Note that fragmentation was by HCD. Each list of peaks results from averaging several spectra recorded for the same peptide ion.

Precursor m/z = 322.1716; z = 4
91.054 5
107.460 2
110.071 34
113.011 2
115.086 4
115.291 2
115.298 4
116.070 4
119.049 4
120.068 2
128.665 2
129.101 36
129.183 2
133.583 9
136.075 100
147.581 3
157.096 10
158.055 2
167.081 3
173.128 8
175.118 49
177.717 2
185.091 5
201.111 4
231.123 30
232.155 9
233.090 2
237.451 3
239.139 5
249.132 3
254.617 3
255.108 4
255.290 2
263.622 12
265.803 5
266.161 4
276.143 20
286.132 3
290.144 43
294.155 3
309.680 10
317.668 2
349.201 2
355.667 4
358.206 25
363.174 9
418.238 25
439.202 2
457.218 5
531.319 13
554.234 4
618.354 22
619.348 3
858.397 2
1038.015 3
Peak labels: y1 +R (175.118); y2 +D (290.144); y3 +K (418.238); y4 +L (531.319); y4++ (266.161); y5 +S (618.354); y5++ (309.680); y6++ +P (358.206); y6+++ (239.139); b1 +[Formyl]-K (157.096); b2 +H (294.155); b2++ (147.581); b3 +Y (457.218); b4++ +N (286.132); y3-NH3++ (201.111); y6-H2O++ (349.201); b2-H2O (276.143); b3-H2O (439.202); b4-NH3 (554.234); a1 (129.101); parent-H2O++++ (317.668); int PS-H2O (167.081); int PS (185.091); imm. H (110.071); imm. Y (136.075); y5 13C (619.348)
Proposed peptide: [Formyl]-KHYNPSLKDR (highly likely); alternatively K[Formyl]HYNPSLKDR (less likely)
The fragments leave the site open.
Calculated mass: 1284.6575 Da
Order taken from the database: none